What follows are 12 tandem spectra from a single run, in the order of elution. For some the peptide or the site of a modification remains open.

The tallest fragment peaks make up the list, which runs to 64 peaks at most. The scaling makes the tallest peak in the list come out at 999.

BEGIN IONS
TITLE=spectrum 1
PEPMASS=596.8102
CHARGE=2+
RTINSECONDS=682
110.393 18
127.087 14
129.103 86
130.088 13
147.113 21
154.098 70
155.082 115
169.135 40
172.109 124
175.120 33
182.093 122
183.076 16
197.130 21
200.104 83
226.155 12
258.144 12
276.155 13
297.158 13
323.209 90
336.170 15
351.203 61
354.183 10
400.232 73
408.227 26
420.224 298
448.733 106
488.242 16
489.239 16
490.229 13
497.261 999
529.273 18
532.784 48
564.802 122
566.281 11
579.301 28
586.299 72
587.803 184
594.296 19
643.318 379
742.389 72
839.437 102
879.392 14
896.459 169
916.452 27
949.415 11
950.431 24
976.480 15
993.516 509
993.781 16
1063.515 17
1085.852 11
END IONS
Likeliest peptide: QAPGPVGGEGPAR
Posterior probability: 99%
Molecular formula: C50H81N17O17
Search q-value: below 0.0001
Annotated peaks:
- 175.120: y1
- 400.232: y4
- 529.273: y5
- 586.299: y6
- 643.318: y7
- 742.389: y8
- 839.437: y9
- 420.224: y9^2
- 896.459: y10
- 448.733: y10^2
- 993.516: y11
- 497.261: y11^2
- 532.784: y12^2
- 200.104: b2
- 297.158: b3
- 354.183: b4
- 976.480: y11-NH3
- 182.093: b2-H2O
- 183.076: b2-NH3
- 336.170: b4-H2O
- 172.109: a2
- 587.803: precursor-H2O^2
- 127.087: PG-CO internal
- 155.082: PG internal
- 169.135: PV-CO internal
- 197.130: PV internal
- 351.203: PGPV internal
- 408.227: PGPVG internal

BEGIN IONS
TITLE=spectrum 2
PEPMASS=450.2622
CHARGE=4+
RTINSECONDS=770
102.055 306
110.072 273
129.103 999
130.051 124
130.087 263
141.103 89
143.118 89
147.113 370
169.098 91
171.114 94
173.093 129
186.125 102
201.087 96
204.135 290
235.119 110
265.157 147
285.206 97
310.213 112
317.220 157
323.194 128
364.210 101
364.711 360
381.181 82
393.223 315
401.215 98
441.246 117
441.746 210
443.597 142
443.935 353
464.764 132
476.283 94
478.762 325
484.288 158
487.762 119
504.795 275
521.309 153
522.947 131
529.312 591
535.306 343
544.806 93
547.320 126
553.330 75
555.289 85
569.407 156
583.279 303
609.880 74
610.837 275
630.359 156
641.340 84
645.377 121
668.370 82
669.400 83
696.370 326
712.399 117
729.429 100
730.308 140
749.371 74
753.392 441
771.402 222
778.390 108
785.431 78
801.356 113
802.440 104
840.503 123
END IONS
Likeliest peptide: AEKTQRLEIVTPERK
Posterior probability: 90%
Molecular formula: C77H136N24O25
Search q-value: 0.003
Annotated peaks:
- 147.113: y1
- 529.312: y4
- 265.157: y4^2
- 630.359: y5
- 729.429: y6
- 201.087: b2
- 478.762: b8^2
- 535.306: b9^2
- 129.103: y1-H2O
- 130.087: y1-NH3
- 285.206: y2-H2O
- 712.399: y6-NH3
- 173.093: a2
- 102.055: immonium E

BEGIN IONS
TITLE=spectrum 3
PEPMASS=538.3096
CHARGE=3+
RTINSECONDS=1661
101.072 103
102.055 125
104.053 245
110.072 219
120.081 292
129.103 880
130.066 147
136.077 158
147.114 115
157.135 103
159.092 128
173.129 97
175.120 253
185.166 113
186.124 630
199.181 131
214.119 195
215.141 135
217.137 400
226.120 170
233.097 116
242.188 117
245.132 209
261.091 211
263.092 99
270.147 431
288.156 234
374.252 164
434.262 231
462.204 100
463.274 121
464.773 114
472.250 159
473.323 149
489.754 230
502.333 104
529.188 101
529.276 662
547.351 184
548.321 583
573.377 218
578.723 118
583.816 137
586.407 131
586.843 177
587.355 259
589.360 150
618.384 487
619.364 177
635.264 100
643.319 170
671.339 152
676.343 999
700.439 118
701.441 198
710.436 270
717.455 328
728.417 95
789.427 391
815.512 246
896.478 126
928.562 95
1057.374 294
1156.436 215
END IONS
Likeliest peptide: LKENWPQVAITSVK
Posterior probability: 99%
Molecular formula: C74H121N19O21
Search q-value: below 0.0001
Annotated peaks:
- 147.114: y1
- 434.262: y4
- 547.351: y5
- 618.384: y6
- 717.455: y7
- 242.188: b2
- 671.339: b5
- 896.478: b7
- 129.103: y1-H2O
- 700.439: y7-NH3
- 463.274: y9-NH3^2
- 489.754: b8-NH3^2
- 101.072: immonium Q
- 102.055: immonium E
- 159.092: immonium W

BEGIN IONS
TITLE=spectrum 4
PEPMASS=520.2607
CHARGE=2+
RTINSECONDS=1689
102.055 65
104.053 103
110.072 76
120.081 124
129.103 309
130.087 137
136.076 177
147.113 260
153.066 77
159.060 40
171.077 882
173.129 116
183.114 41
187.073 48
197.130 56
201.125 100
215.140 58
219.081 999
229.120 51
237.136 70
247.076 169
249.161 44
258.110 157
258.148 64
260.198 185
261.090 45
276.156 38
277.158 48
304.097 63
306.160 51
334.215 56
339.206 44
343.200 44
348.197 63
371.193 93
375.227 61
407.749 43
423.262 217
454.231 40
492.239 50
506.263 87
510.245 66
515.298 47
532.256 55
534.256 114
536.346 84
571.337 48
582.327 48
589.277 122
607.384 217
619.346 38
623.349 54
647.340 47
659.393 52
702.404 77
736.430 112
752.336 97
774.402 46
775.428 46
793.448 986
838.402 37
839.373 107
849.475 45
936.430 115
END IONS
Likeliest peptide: DMGEALYLK
Posterior probability: 99%
Molecular formula: C46H74N10O15S
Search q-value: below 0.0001
Annotated peaks:
- 147.113: y1
- 260.198: y2
- 423.262: y3
- 536.346: y4
- 607.384: y5
- 736.430: y6
- 793.448: y7
- 247.076: b2
- 304.097: b3
- 129.103: y1-H2O
- 130.087: y1-NH3
- 454.231: y8-NH3^2
- 219.081: a2
- 187.073: GE internal
- 249.161: LY-CO internal
- 258.110: GEA internal
- 277.158: LY internal
- 371.193: GEAL internal
- 102.055: immonium E
- 104.053: immonium M
- 136.076: immonium Y
Likely co-fragmented peptide: HVSWIPSYGPEMR/3 at m/z 520.26, with b2 237.136, y2 306.160, b4 510.245, y4 532.256, y5 589.277, y7 839.373, y8 936.430

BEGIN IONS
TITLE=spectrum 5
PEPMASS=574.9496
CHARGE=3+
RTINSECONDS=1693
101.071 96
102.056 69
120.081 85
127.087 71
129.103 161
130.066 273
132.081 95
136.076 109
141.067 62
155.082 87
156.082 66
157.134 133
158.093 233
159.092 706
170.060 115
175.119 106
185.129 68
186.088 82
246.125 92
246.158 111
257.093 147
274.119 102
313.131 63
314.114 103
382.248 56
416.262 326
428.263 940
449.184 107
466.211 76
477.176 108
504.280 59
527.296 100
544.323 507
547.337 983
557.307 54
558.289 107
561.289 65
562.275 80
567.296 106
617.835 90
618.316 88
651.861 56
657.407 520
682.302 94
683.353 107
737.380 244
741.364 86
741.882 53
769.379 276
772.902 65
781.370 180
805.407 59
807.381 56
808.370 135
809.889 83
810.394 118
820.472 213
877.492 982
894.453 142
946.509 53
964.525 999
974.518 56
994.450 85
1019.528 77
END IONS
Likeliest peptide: NAGDMIDRLTLSM[Oxidation]NR
Posterior probability: 90%
Molecular formula: C68H119N23O25S2
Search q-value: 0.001
Annotated peaks:
- 175.119: y1
- 561.289: y9^2
- 617.835: y10^2
- 683.353: y11^2
- 769.379: y13^2
- 186.088: b2
- 737.380: y13-CH4SO^2
- 158.093: a2

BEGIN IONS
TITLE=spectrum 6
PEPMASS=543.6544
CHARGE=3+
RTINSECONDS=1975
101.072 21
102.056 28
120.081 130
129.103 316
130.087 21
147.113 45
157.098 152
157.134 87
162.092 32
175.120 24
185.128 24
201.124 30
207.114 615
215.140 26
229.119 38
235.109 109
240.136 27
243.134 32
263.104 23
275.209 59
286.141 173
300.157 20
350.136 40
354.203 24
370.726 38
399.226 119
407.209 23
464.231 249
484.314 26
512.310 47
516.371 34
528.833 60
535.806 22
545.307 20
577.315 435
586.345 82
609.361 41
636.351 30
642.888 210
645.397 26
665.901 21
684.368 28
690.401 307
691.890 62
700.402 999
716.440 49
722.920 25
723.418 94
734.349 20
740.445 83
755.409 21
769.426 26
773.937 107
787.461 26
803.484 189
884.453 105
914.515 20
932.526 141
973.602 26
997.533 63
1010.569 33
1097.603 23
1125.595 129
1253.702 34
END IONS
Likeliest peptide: ALDLMLAVLREKEK
Posterior probability: 60%
Annotated peaks:
- 147.113: y1
- 722.920: y12^2
- 185.128: b2
- 300.157: b3
- 129.103: y1-H2O
- 130.087: y1-NH3
- 157.134: a2
- 102.056: immonium E

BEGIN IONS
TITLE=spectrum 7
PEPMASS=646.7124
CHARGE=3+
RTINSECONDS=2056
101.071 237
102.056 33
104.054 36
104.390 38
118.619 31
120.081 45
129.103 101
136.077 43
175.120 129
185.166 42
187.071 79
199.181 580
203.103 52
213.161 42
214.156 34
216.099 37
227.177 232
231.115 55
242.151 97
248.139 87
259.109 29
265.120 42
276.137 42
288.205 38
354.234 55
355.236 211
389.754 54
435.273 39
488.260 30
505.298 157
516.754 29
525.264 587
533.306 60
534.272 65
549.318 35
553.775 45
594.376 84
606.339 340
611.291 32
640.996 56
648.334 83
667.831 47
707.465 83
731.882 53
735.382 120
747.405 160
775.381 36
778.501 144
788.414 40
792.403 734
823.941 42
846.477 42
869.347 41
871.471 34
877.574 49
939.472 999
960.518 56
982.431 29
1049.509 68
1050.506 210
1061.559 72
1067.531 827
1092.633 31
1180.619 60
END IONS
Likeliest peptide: RLGAPVLAVTNVVDSSIAR
Posterior probability: 90%
Molecular formula: C84H148N26O26
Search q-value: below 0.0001
Annotated peaks:
- 175.120: y1
- 533.306: y5
- 648.334: y6
- 747.405: y7
- 846.477: y8
- 960.518: y9
- 1061.559: y10
- 594.376: b6
- 707.465: b7
- 354.234: b7^2
- 778.501: b8
- 389.754: b8^2
- 877.574: b9

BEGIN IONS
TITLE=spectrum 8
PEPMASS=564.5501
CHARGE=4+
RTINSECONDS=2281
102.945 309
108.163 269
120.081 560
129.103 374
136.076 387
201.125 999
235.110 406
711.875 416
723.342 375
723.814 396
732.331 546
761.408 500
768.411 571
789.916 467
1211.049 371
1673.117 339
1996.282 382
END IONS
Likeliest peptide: LSLDYQIVDAYKEASRDLR
Posterior probability: 60%
Annotated peaks:
- 711.875: y12^2
- 768.411: y13^2
- 201.125: b2
- 136.076: immonium Y

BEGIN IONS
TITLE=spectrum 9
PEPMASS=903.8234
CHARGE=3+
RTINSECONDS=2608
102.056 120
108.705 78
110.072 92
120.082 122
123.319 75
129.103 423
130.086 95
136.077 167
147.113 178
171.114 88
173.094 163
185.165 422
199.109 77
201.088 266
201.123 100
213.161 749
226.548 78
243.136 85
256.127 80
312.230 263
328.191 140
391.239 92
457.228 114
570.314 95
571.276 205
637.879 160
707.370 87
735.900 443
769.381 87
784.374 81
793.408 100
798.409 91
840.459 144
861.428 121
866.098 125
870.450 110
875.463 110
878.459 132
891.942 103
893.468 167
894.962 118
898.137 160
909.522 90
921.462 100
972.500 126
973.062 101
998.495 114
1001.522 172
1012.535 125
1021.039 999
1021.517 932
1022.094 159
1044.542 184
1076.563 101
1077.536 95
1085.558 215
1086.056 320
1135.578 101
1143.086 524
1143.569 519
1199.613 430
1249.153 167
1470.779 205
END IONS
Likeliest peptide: VLVLDEPTSGLDPAAREQIWQMLK
Posterior probability: 90%
Molecular formula: C121H197N31O37S
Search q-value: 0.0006
Annotated peaks:
- 147.113: y1
- 391.239: y3
- 1470.779: y12
- 735.900: y12^2
- 793.408: y13^2
- 878.459: y15^2
- 972.500: y17^2
- 1021.039: y18^2
- 1085.558: y19^2
- 1143.086: y20^2
- 1199.613: y21^2
- 1249.153: y22^2
- 213.161: b2
- 312.230: b3
- 129.103: y1-H2O
- 130.086: y1-NH3
- 1012.535: y18-NH3^2
- 1076.563: y19-H2O^2
- 185.165: a2
- 898.137: precursor-NH3^3
- 171.114: GL internal
- 199.109: PT internal
- 328.191: VLD internal
- 457.228: VLDE internal
- 571.276: PTSGLD internal
- 102.056: immonium E
- 1086.056: y19^2 iso1

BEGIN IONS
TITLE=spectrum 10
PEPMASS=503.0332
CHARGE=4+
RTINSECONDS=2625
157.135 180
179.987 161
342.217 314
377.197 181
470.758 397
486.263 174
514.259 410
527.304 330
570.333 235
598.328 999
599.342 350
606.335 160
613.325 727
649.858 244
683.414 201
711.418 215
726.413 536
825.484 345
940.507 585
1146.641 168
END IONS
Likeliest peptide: AIREQISSALDVIVHMAR
Posterior probability: 99%
Molecular formula: C86H149N27O26S
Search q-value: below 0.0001
Annotated peaks:
- 377.197: y3
- 514.259: y4
- 613.325: y5
- 726.413: y6
- 825.484: y7
- 940.507: y8
- 470.758: y8^2
- 527.304: y9^2
- 606.335: y11^2
- 649.858: y12^2
- 598.328: b5
- 711.418: b6
- 157.135: a2

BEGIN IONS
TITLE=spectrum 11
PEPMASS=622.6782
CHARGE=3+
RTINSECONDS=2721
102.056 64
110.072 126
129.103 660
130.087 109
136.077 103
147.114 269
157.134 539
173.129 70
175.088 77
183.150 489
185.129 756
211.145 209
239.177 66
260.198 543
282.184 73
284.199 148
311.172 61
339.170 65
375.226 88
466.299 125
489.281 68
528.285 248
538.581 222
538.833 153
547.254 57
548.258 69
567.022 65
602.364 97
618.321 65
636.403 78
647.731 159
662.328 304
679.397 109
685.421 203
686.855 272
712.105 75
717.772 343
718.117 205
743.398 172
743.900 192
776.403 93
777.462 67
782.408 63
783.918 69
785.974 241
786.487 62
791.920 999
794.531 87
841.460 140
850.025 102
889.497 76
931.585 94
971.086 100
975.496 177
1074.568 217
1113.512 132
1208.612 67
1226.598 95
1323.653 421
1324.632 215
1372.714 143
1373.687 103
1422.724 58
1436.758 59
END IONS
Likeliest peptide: ALVPLAEMYRYAIDLK
Posterior probability: 90%
Molecular formula: C87H140N20O23S
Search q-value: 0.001
Annotated peaks:
- 147.114: y1
- 260.198: y2
- 375.226: y3
- 1372.714: y11
- 686.855: y11^2
- 743.398: y12^2
- 791.920: y13^2
- 528.285: y13^3
- 841.460: y14^2
- 185.129: b2
- 284.199: b3
- 129.103: y1-H2O
- 130.087: y1-NH3
- 157.134: a2
- 282.184: PLA internal
- 102.056: immonium E
- 136.077: immonium Y
- 743.900: y12^2 iso1

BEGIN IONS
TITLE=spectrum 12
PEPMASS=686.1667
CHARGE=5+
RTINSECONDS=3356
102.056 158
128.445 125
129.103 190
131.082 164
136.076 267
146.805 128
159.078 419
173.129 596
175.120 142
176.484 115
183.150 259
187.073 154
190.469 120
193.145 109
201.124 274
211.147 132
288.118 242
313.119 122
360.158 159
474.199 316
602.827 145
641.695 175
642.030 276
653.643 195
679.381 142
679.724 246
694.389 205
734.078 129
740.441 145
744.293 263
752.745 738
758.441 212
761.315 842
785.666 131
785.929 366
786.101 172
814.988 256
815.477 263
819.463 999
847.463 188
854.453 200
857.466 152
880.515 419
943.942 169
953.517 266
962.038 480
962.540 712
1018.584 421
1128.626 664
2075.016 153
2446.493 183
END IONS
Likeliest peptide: TGEPFDNPITVGYIYMLKLAHLVDDKIHAR
Posterior probability: 45%
Alternatives: TGEPFDNPITVGYLYMLKLAHLVDDKIHAR (45%)
Annotated peaks (first sequence):
- 175.120: y1
- 854.453: y7
- 953.517: y8
- 694.389: y12^2
- 758.441: y13^2
- 814.988: y14^2
- 880.515: y15^2
- 962.038: y16^2
- 641.695: y16^3
- 1018.584: y17^2
- 679.381: y17^3
- 1128.626: y19^2
- 752.745: y19^3
- 819.463: y21^3
- 159.078: b2
- 288.118: b3
- 761.315: b7
- 744.293: b7-NH3
- 131.082: a2
- 173.129: TV-CO internal
- 183.150: PI-CO internal
- 187.073: GE internal
- 201.124: TV internal
- 211.147: PI internal
- 360.158: PFD internal
- 474.199: PFDN internal
- 102.056: immonium E
- 136.076: immonium Y
- 642.030: y16^3 iso1
- 962.540: y16^2 iso1

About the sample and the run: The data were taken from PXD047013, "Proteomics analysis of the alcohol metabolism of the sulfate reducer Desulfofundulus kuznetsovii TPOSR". The sample originates from Desulfofundulus sp. TPOSR. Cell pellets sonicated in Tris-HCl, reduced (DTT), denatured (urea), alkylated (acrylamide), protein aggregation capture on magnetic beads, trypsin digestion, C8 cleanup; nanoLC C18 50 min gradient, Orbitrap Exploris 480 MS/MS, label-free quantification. Sample conditions: strain: TPOSR (DSM 110707); genome: GCF_011393055.1; material: cells; treatment: lactate (20 mM) as electron donor; time: mid-exponential phase. The sample was digested using trypsin. Setup: Orbitrap Exploris 480, HCD.